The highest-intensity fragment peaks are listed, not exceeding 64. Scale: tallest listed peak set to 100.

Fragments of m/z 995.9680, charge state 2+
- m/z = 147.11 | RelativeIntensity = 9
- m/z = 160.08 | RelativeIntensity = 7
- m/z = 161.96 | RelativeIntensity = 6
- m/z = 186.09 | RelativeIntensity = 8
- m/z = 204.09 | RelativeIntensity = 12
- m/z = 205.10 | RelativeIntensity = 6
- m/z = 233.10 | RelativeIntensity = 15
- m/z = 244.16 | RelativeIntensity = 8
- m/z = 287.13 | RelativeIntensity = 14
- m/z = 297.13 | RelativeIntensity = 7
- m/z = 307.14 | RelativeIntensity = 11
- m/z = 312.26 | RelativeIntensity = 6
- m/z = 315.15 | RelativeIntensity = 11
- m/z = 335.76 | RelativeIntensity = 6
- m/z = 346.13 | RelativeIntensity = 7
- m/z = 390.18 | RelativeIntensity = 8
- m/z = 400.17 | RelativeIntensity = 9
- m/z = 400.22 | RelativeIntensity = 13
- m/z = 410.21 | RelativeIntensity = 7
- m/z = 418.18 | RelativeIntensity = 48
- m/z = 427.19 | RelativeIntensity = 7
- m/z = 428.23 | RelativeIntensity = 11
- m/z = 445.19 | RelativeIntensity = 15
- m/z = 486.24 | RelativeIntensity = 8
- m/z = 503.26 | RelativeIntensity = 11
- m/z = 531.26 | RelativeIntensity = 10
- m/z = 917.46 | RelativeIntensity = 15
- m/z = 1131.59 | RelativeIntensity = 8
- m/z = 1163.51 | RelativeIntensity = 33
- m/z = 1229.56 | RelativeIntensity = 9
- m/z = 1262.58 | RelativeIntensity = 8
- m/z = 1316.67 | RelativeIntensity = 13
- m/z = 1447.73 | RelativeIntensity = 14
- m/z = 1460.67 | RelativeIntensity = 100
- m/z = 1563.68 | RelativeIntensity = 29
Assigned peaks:
y1: 147.11
y10: 1163.51
y11: 1262.58
y13: 1460.67
b2: 233.10
b4: 418.18
b5: 531.26
b4-H2O: 400.17
a2: 205.10
a5: 503.26
GQ internal: 186.09
TGQ internal: 287.13
TGQI internal: 400.22
Best candidate: MTGQIPTVYESC[+57.0215]STAAFK, highly likely
Modified residues: carbamidomethylation on C12
Theoretical neutral mass: 1989.9176 Da
Mass error: +1.9 ppm
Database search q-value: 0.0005
Protein: Choline/carnitine acyltransferase domain-containing protein (TRIADDRAFT_50581, B3S2C0)
Location: 361-378
Observed mass: 1989.921 Da
Order not fixed by the main ion series: M1-T2, G3-Q4, P6-T7, Y9-F17

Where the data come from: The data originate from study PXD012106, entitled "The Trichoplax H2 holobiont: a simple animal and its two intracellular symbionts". Sample: Trichoplax sp. H2. The sample: material: whole animals. Digestion was done with trypsin. Instrument used: Q Exactive. Fragmentation used: HCD.